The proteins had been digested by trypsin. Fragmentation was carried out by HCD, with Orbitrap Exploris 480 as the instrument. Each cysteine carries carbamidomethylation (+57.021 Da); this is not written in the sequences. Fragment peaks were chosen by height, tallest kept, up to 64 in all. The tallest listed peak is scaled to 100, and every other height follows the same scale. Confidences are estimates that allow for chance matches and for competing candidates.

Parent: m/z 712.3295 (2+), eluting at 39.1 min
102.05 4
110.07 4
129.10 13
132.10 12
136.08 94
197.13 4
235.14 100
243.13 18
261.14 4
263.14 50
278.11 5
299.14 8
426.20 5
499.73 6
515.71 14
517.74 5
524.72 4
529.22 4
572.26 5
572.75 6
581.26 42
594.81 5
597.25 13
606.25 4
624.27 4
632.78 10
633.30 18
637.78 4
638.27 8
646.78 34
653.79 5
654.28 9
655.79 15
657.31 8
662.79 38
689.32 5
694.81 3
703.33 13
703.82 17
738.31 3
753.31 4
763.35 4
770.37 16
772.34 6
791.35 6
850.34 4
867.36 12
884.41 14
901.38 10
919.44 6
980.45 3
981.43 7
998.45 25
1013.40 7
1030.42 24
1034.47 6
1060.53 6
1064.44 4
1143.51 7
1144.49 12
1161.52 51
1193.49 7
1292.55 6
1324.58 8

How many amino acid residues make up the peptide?
11 residues in total.

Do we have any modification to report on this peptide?
No.

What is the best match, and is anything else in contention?
- VYYNNHKDEEI - very high, 99%

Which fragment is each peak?
102.05 -> imm(E), 110.07 -> imm(H), 132.10 -> y1+, 136.08 -> imm(Y), 235.14 -> a2+, 243.13 -> y2-H2O+, 261.14 -> y2+, 263.14 -> b2+, 278.11 -> int(YN), 426.20 -> b3+, 499.73 -> y8++, 517.74 -> b8++, 529.22 -> int(YNNH), 572.26 -> y9-H2O++, 572.75 -> y9-NH3++, 581.26 -> y9++, 633.30 -> y5+, 637.78 -> b10-H2O++, 638.27 -> b10-NH3++, 646.78 -> b10++, 653.79 -> y10-H2O++, 654.28 -> b5+, 662.79 -> y10++, 703.33 -> p-H2O++, 703.82 -> p-NH3++, 763.35 -> a6+, 770.37 -> y6+, 791.35 -> b6+, 884.41 -> y7+, 919.44 -> b7+, 980.45 -> y8-H2O+, 981.43 -> y8-NH3+, 998.45 -> y8+, 1034.47 -> b8+, 1143.51 -> y9-H2O+, 1144.49 -> y9-NH3+, 1161.52 -> y9+, 1292.55 -> b10+, 1324.58 -> y10+

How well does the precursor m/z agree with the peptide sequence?
The computed m/z is 712.3281; the error is therefore +2.0 ppm.

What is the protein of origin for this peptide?
argininosuccinate synthase (BT_3760, Q8A1A6, Bacteroides thetaiotaomicron), residues 392 to 402; the same sequence is also encoded elsewhere (other genes: 6).

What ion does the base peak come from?
Peak at m/z 235.14, assigned a2+: the first 2 residues (VY), charge 1+, minus CO.